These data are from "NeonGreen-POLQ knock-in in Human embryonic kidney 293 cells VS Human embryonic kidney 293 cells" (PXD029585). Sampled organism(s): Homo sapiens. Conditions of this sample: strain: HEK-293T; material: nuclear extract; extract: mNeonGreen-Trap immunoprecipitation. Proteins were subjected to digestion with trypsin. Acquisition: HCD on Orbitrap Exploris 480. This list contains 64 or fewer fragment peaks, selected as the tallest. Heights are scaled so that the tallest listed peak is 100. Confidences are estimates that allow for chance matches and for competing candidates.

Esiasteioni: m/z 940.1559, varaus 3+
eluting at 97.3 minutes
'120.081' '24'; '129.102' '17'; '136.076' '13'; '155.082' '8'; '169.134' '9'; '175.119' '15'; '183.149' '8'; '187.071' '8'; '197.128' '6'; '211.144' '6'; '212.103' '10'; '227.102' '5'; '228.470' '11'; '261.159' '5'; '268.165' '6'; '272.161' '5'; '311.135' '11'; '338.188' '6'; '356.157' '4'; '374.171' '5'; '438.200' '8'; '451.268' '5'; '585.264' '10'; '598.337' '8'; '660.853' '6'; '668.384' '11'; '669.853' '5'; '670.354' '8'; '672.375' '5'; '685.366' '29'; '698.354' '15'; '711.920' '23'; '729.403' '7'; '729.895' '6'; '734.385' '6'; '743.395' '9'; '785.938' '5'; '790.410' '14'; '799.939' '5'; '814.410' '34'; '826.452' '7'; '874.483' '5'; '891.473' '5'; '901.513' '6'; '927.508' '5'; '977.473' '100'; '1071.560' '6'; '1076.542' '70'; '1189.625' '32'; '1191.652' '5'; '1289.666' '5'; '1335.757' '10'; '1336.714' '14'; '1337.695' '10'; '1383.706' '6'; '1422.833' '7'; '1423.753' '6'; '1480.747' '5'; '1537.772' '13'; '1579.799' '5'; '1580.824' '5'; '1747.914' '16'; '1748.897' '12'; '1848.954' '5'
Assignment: GSPGGPEFLKTPLGGSFLVYESFLYR 0.99
Modified residues: none; Elemental formula: C134H196N30O37; Precursor mass error: +2.9 ppm; Intensity explained: 68%; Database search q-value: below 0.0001; Protein: FLYWCH-type zinc finger-containing protein 1 (FLYWCH1, Q4VC44); Residues: 502-527; Organism: Homo sapiens; Measured neutral mass: 2817.446 Da
Marked peaks: 977.473 y(7)+, 1076.542 y(8)+, 814.410 y(6)+, 1189.625 y(9)+, 685.366 y(5)+, 120.081 immonium F, 1747.914 y(15)+, 698.354 b(15)++, 175.119 y(1)+, 1336.714 y(10)+, 1537.772 y(13)+, 136.076 immonium Y, 212.103 int PGG, 585.264 int PGGPEF, 1337.695 y(24)++, 438.200 int PGGPE, 155.082 int PG, 598.337 y(4)+, 183.149 int PL-CO, 670.354 b(14)++ isotope, 211.144 int PL, 268.165 int PLG, 660.853 b(14)-H2O++, 338.188 y(2)+, 1071.560 b(11)+, 1423.753 y(11)+, 1480.747 y(12)+, 451.268 y(3)+, 227.102 int PE, 1848.954 y(16)+, 261.159 int FL, 669.853 b(14)++, 374.171 int PEF, 356.157 b(5)+